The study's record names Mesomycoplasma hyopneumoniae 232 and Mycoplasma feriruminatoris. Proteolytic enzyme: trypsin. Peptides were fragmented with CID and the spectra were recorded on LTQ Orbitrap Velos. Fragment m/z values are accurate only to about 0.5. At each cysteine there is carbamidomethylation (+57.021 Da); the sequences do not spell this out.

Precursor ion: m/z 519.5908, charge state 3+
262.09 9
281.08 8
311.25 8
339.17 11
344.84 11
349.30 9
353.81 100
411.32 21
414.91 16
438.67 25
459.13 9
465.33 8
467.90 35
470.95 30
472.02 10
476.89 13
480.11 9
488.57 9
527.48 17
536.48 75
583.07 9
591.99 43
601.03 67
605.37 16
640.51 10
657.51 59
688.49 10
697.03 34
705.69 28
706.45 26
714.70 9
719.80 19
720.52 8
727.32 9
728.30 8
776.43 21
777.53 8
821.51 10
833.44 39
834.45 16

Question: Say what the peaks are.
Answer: 353.81: y_6²⁺; 821.51: y_7; 411.32: y_7²⁺; 467.90: y_8²⁺; 536.48: y_9²⁺; 601.03: y_10²⁺; 657.51: y_11²⁺; 438.67: y_11³⁺; 714.70: y_12²⁺; 476.89: y_12³⁺; 339.17: b_3-H2O; 605.37: b_5-H2O; 697.03: b_12-H2O²⁺

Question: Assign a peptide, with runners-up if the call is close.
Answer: ENLEHIDSSKQEK 99%

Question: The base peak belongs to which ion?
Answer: m/z 353.81 is assigned as y_6²⁺, that is, the last 6 residues (SSKQEK), charge 2+.

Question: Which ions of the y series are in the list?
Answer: y6, y7, y8, y9, y10, y11 and y12.

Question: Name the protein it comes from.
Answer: ATPase dynein-related AAA domain-containing protein (mhp696, Q5ZZL2, Mesomycoplasma hyopneumoniae), residues 465 to 477.

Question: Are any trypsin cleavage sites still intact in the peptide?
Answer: The chain stayed uncut after K10, which makes 1.